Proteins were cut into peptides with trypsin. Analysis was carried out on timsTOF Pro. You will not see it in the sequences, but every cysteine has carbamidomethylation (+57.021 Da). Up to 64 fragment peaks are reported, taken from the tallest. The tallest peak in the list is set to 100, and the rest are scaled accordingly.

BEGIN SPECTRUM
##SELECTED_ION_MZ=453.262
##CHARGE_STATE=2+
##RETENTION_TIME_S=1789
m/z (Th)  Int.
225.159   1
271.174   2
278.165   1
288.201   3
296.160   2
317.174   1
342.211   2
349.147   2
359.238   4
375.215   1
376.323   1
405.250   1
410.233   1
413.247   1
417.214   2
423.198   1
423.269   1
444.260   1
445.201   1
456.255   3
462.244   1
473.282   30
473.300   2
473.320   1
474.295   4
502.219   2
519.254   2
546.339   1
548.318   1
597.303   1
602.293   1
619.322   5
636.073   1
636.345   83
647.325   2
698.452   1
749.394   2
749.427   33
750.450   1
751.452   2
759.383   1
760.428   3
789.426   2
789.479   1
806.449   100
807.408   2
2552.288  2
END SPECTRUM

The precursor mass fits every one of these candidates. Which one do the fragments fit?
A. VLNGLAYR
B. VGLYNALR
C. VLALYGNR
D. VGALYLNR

B fits best.

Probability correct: 99%
Peak assignments: 806.449 (y7) | 636.345 (y5) | 749.427 (y6) | 473.282 (y4) | 619.322 (y5-NH3) | 359.238 (y3) | 456.255 (y4-NH3) | 288.201 (y2) | 271.174 (y2-NH3) | 789.426 (y7-NH3) | 349.147 (internal YNA) | 342.211 (y3-NH3) | 375.215 (y6++) | 444.260 (prec-H2O++)